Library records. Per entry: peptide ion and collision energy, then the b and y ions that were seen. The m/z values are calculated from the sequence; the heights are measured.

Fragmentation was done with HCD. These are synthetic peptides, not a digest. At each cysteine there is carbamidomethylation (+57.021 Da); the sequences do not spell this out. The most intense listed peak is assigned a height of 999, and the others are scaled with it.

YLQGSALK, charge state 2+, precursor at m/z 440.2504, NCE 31
(147.113 712) (y1)
(260.197 197) (y2)
(277.155 223) (b2)
(475.287 400) (y5)
(603.346 999) (y6)
(716.430 420) (y7)

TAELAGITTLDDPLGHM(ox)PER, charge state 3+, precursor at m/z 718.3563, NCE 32
(173.092 999) (b2)
(175.119 169) (y1)
(302.135 956) (b3)
(371.669 22) (y6++)
(401.214 431) (y3)
(415.219 188) (b4)
(476.737 317) (y8++)
(486.256 69) (b5)
(534.251 120) (y9++)
(543.277 77) (b6)
(548.250 190) (y4)
(591.764 74) (y10++)
(648.306 132) (y11++)
(656.361 29) (b7)
(685.309 119) (y5)
(698.830 189) (y12++)
(742.330 217) (y6)
(749.354 517) (y13++)
(757.409 18) (b8)
(803.410 94) (b16++)
(805.896 91) (y14++)
(834.406 401) (y15++)
(855.414 74) (y7)
(869.925 332) (y16++)
(926.467 118) (y17++)
(952.467 639) (y8)
(990.988 51) (y18++)
(1067.494 186) (y9)
(1182.521 259) (y10)
(1295.605 92) (y11)
(1396.653 78) (y12)
(1497.700 93) (y13)

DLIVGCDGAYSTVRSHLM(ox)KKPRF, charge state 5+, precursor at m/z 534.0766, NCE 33
(166.086 807) (y1)
(183.117 136) (y4+++)
(229.118 999) (b2)
(322.187 20) (y2)
(338.219 20) (y5++)
(342.202 596) (b3)
(411.736 80) (y6++)
(419.240 159) (y3)
(441.271 138) (b4)
(468.278 120) (y7++)
(472.275 21) (y11+++)
(498.292 63) (b5)
(534.968 496) (y13+++)
(536.808 31) (y8++)
(547.335 83) (y4)
(580.324 45) (y9++)
(589.323 768) (y14+++)
(613.002 217) (y15+++)
(632.009 457) (y16+++)
(670.351 367) (y17+++)
(675.430 96) (y5)
(707.909 52) (y11++)
(723.695 75) (y18+++)
(742.702 318) (y19+++)
(758.432 141) (y12++)
(775.725 48) (y20+++)
(801.948 318) (y13++)
(822.465 43) (y6)
(883.480 204) (y14++)
(918.999 37) (y15++)
(935.549 21) (y7)
(947.509 63) (y16++)
(1005.023 102) (y17++)

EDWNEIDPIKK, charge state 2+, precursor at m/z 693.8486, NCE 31
(147.113 169) (y1)
(245.077 123) (b2)
(275.208 273) (y2)
(388.292 32) (y3)
(431.156 81) (b3)
(478.774 39) (y8++)
(485.345 999) (y4)
(545.199 75) (b4)
(571.814 185) (y9++)
(600.372 288) (y5)
(629.327 62) (y10++)
(674.242 119) (b5)
(713.456 336) (y6)
(787.326 25) (b6)
(842.498 321) (y7)
(902.353 36) (b7)
(956.541 428) (y8)
(999.405 5) (b8)
(1112.490 10) (b9)
(1142.620 84) (y9)
(1240.584 12) (b10)
(1257.647 12) (y10)

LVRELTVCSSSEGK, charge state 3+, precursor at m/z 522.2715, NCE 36
(147.113 166) (y1)
(204.134 510) (y2)
(213.160 45) (b2)
(249.655 9) (b4++)
(297.640 11) (y6++)
(306.197 15) (b5++)
(333.177 164) (y3)
(356.721 72) (b6++)
(369.261 88) (b3)
(377.655 107) (y7++)
(420.209 297) (y4)
(498.303 189) (b4)
(507.241 448) (y5)
(594.273 881) (y6)
(611.388 342) (b5)
(676.827 47) (y12++)
(712.435 999) (b6)
(726.362 40) (y13++)
(754.304 956) (y7)
(811.504 351) (b7)
(853.372 140) (y8)
(954.420 20) (y9)
(971.534 20) (b8)

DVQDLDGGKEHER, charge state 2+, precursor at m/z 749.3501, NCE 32
(175.119 186) (y1)
(215.103 353) (b2)
(304.162 111) (y2)
(343.161 243) (b3)
(406.704 131) (y7++)
(441.220 321) (y3)
(458.188 416) (b4)
(464.218 120) (y8++)
(520.760 410) (y9++)
(570.263 286) (y4)
(571.272 116) (b5)
(578.273 236) (y10++)
(642.302 398) (y11++)
(691.837 202) (y12++)
(755.379 183) (y6)
(812.401 999) (y7)
(927.428 959) (y8)
(928.437 229) (b9)
(1040.512 348) (y9)
(1155.539 749) (y10)
(1194.539 92) (b11)
(1283.597 235) (y11)

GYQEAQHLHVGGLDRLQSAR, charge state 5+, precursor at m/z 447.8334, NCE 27
(221.092 136) (b2)
(365.720 77) (y6++)
(391.223 123) (y11+++)
(436.909 158) (y12+++)
(474.604 161) (y13+++)
(508.286 182) (y9++)
(520.290 431) (y14+++)
(536.797 999) (y10++)
(586.331 428) (y11++)
(586.655 245) (y16+++)
(629.670 99) (y17+++)
(654.860 310) (y12++)
(711.402 118) (y13++)